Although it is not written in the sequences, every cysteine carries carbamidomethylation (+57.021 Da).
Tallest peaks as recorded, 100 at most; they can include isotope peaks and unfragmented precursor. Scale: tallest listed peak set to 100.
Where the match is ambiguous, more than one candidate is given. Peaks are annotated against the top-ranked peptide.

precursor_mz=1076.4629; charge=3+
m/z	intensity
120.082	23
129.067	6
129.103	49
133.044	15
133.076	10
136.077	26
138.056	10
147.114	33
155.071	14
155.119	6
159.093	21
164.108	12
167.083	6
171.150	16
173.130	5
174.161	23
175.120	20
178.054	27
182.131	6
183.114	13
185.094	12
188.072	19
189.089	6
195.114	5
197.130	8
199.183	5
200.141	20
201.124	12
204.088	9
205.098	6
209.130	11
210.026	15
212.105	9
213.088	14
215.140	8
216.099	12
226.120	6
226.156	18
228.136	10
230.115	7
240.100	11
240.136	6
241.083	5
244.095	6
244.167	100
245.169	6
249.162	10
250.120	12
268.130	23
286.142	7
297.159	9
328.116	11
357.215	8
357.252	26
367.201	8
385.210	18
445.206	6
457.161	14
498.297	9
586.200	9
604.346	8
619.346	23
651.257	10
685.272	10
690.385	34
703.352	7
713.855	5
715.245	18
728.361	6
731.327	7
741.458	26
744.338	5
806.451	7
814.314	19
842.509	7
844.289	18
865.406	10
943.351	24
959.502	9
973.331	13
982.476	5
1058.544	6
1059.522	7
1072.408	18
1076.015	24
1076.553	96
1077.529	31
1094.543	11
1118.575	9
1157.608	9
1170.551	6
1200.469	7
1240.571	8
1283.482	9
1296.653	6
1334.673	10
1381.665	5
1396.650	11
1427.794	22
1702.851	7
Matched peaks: y1 +K 147.114; y2 +P 244.167; y3 +I 357.252; y7 741.458; y8 +T 842.509; y10 +EM(ox) 1118.575; y12 +SE 1334.673; b2 +VP 197.130; b6 685.272; b7 +E 814.314; b8 +E 943.351; b9 +E 1072.408; b10 +Q 1200.469; y1-18 129.103; y2-18 226.156; b11-18 1283.482; int PST-18 268.130; int PST 286.142; int PDD 328.116; int PTSV 385.210; int PDDE 457.161; int PTSVI 498.297; int PDDEE 586.200; int PDDEEE 715.245; F immonium 120.082; C(cam) immonium 133.044; y2 isotope 245.169
Shortlist: {"VPDDEEEEEQTCPSTFSEEM(ox)TPTSVIPK": 0.90}
Molecular formula: C134H207N31O57S2
Theoretical neutral mass: 3226.3694 Da
Bond coverage: 13 of 27
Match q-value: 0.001
Protein's organism: Homo sapiens
Precursor neutral mass: 3226.367 Da
Order not shown by the fragments: V1-P2, D3-E6, T11-F16, S17-E18, E19-M20, P22-V25

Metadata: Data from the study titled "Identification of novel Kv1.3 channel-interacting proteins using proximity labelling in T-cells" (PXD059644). The sample material stems from Homo sapiens. Sample details: strain: Jurkat clone E6-1; material: cells; medium: RPMI-1640 with 10% FBS. Cleavage enzyme: trypsin. Data were collected on Q Exactive. Fragment m/z values are singly charged equivalents where a charge could be assigned, and as recorded otherwise.